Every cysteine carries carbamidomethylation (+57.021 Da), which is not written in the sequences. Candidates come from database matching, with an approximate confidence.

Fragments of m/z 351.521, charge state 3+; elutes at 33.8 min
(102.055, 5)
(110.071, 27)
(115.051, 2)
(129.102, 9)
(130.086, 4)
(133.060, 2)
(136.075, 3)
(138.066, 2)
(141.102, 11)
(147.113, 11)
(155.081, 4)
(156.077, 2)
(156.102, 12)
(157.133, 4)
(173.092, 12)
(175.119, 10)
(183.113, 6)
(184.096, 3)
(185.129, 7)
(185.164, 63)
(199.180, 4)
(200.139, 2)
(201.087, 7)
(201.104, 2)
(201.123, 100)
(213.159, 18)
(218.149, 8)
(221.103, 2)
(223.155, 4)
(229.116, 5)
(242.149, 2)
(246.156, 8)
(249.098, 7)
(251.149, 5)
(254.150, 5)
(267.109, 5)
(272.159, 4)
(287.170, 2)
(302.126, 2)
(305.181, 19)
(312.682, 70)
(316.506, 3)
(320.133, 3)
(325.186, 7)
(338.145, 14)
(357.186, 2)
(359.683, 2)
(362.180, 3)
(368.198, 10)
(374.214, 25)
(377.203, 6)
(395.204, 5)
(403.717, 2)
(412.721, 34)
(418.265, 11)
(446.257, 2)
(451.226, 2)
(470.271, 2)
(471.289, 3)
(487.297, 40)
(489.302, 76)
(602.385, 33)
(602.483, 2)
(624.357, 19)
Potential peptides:
1. DIAEHLQAR (high, 99%)
Chemical formula: C44H73N15O15; Share of listed intensity explained: 56%; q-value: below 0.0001; Precursor neutral mass: 1051.541 Da; Stretches of unproven order: D1-I2
Fragment assignments: 175.119 (y1 +R), 246.156 (y2 +A), 374.214 (y3 +Q), 487.297 (y4 +L), 624.357 (y5 +H), 312.682 (y5^2), 377.203 (y6^2 +E), 412.721 (y7^2 +A), 229.116 (b2 +DI), 357.186 (y3-NH3), 470.271 (y4-NH3), 368.198 (y6-H2O^2), 403.717 (y7-H2O^2), 201.123 (a2), 272.159 (a3), 157.133 (int(IA-CO)), 173.092 (int(AE-CO)), 185.129 (int(IA)), 201.087 (int(AE)), 223.155 (int(HL-CO)), 242.149 (int(LQ)), 249.098 (int(EH-H2O)), 251.149 (int(HL)), 267.109 (int(EH)), 320.133 (int(AEH-H2O)), 338.145 (int(AEH)), 451.226 (int(IAEH)), 102.055 (imm. E), 110.071 (imm. H)

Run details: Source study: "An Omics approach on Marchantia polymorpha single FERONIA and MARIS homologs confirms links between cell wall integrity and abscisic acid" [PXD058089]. Origin (species): Marchantia polymorpha. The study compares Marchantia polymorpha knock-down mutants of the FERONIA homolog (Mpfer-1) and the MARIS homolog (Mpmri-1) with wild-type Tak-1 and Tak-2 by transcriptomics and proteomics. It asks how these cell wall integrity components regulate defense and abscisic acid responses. The sample: run type: fraction series; material: thallus with rhizoids; pooled conditions: Tak-1, Tak-2, Mpfer-1, Mpmri-1; extract: strong cation exchange fractionation; fraction: SCX fraction 8. Proteins were proteolysed with trypsin. Spectra were acquired by HCD fragmentation; the instrument was Q Exactive Plus.